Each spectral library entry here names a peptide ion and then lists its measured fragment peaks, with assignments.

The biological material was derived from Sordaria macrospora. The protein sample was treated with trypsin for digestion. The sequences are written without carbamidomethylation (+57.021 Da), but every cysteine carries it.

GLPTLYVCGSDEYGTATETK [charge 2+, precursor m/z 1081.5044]
(171.114,9) "b_2+"; (181.097,26); (199.108,19); (216.135,6); (248.160,13) "y_2+"; (294.180,25) "int(LPT-H2O)"; (312.192,19) "int(LPT)"; (351.206,13) "b_4-H2O+"; (369.215,14) "b_4+"; (447.264,15);
(454.305,12) "a_5+"; (464.286,19) "b_5-H2O+"; (475.254,18) "int(PTLY)"; (478.255,15) "y_4+"; (482.300,15) "b_5+"; (549.288,19) "y_5+"; (617.369,14) "a_6+"; (645.366,8) "b_6+"; (646.366,13); (707.363,29) "y_7+";
(871.432,13); (993.028,7); (997.443,23); (999.460,8) "y_9+"; (1050.537,66); (1115.505,11); (1185.663,53); (1258.547,32) "y_12+"; (1260.542,35); (1398.646,8);
(1401.566,16) "y_13-NH3+"; (1418.573,21) "y_13+"; (1419.570,100); (1518.653,43); (1519.644,51); (1565.871,10); (1680.713,7) "y_15+"; (1681.695,35); (1682.709,61); (1795.801,10)
Probability: 99%

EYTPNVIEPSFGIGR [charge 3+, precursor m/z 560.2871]
(120.081,9) "F immonium"; (136.076,3) "Y immonium"; (157.097,4) "int(PS-CO)"; (167.082,3) "int(PS-H2O)"; (175.119,3) "y_1+"; (185.092,5) "int(PS)"; (207.113,3); (212.103,23) "int(PN)"; (232.139,5) "y_2+"; (243.134,3) "int(IE)";
(247.107,5); (265.118,6) "a_2+"; (266.151,3); (275.103,3) "b_2-H2O+"; (283.176,5); (311.171,23) "int(PNV)"; (367.203,9) "y_7++"; (376.151,5) "b_3-H2O+"; (379.235,3); (396.260,3);
(402.245,22) "y_4+"; (412.220,5) "int(TPNV)"; (424.257,5) "int(PNVI)"; (440.212,4); (549.314,20) "y_5+"; (553.300,5) "int(PNVIE)"; (569.239,3); (587.248,5) "b_5-H2O+"; (605.255,6) "b_5+"; (636.347,28) "y_6+";
(668.309,4); (686.316,24) "b_6-H2O+"; (687.309,3); (704.324,15) "b_6+"; (715.387,6) "y_7-H2O+"; (716.373,3) "y_7-NH3+"; (733.399,100) "y_7+"; (844.433,13) "y_8-H2O+"; (862.442,32) "y_8+"; (975.527,7) "y_9+"
Probability: 99%

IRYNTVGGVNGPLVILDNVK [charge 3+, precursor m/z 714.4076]
(147.110,9) "y_1+"; (155.081,7) "int(GP)"; (183.149,15) "int(PL-CO)"; (189.087,13); (199.180,12); (211.144,14) "int(PL)"; (214.118,7) "int(VN)"; (217.081,21); (310.212,8) "int(PLV)"; (360.223,16) "y_3+";
(475.250,24) "y_4+"; (588.334,48) "y_5+"; (648.348,22) "b_5+"; (701.418,100) "y_6+"; (719.420,10) "a_6+"; (747.415,26) "b_6+"; (779.390,12); (800.487,66) "y_7+"; (804.436,16) "b_7+"; (833.459,7) "a_8+";
(861.454,64) "b_8+"; (878.458,10); (913.576,16) "y_8+"; (932.525,36) "a_9+"; (960.524,32) "b_9+"; (977.554,12); (986.538,7); (1010.624,49) "y_9+"; (1026.532,10); (1067.645,22) "y_10+";
(1074.568,22) "b_10+"; (1103.596,9) "a_11+"; (1113.576,22) "b_11-H2O+"; (1131.587,54) "b_11+"; (1141.550,9); (1164.668,7) "y_11-NH3+"; (1181.692,20) "y_11+"; (1183.614,9); (1212.594,16); (1296.697,12)
Probability: 99%

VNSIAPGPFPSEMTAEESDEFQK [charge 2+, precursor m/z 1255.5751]
(214.119,10) "b_2+"; (217.134,6); (283.139,17) "b_3-H2O+"; (301.150,19) "b_3+"; (315.165,9) "int(NSI)"; (354.176,7); (371.206,17); (372.193,5); (386.199,18); (396.226,8) "b_4-H2O+";
(399.202,18) "int(PGPF)"; (422.239,10) "y_3+"; (467.260,6) "b_5-H2O+"; (551.282,8) "y_4+"; (753.343,8) "y_6+"; (814.846,7); (843.371,5); (882.386,6) "y_7+"; (936.897,5); (965.416,5);
(1004.941,5) "y_18-NH3++"; (1011.428,6) "y_8+"; (1013.445,22) "y_18++"; (1013.939,100); (1048.943,6); (1049.466,24); (1082.462,6) "y_9+"; (1183.507,6) "y_10+"; (1184.524,7); (1273.521,5);
(1314.554,11) "y_11+"; (1475.596,8); (1627.680,45) "y_14+"; (1629.666,5); (1871.781,12) "y_16+"; (1928.817,9) "y_17+"; (2024.905,11); (2025.875,56) "y_18+"; (2026.844,8); (2096.893,6) "y_19+"
Probability: 99%